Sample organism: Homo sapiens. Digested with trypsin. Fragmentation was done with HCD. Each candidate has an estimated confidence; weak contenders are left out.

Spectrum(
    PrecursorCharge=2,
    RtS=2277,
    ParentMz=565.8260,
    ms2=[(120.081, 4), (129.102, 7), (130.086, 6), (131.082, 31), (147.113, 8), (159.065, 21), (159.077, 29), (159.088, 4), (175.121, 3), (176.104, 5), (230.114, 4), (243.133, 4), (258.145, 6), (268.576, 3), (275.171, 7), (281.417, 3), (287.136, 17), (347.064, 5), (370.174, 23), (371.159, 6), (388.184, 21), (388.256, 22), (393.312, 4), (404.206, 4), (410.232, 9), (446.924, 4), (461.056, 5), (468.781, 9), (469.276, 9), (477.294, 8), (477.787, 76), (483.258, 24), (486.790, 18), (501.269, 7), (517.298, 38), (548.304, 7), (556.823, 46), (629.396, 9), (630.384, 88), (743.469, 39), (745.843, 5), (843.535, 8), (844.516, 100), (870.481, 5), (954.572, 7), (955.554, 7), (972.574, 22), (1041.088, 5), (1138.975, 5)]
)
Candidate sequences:
- SAQTILQ[Deamidated]LQK	almost certain, 99%
Formula: C49H87N13O17
Calculated monoisotopic mass: 1129.6343 Da
Precursor error: +2.8 ppm
Bond coverage: 8 of 9
From protein: Transmembrane and coiled-coil domains protein 1 (TMCC1, O94876)
Protein positions: 288-297
Order not fixed by the main ion series: S1-A2
Fragment matches:
| m/z | ion |
|---|---|
| 147.113 | y1 |
| 275.171 | y2 |
| 388.256 | y3 |
| 517.298 | y4 |
| 630.384 | y5 |
| 743.469 | y6 |
| 844.516 | y7 |
| 972.574 | y8 |
| 486.790 | y8++ |
| 159.077 | b2 |
| 287.136 | b3 |
| 388.184 | b4 |
| 501.269 | b5 |
| 129.102 | y1-H2O |
| 130.086 | y1-NH3 |
| 258.145 | y2-NH3 |
| 954.572 | y8-H2O |
| 955.554 | y8-NH3 |
| 477.787 | y8-H2O++ |
| 370.174 | b4-H2O |
| 371.159 | b4-NH3 |
| 483.258 | b5-H2O |
| 131.082 | a2 |
| 556.823 | precursor-H2O++ |
| 230.114 | internal QT |
| 243.133 | internal LQ[Deamidated] |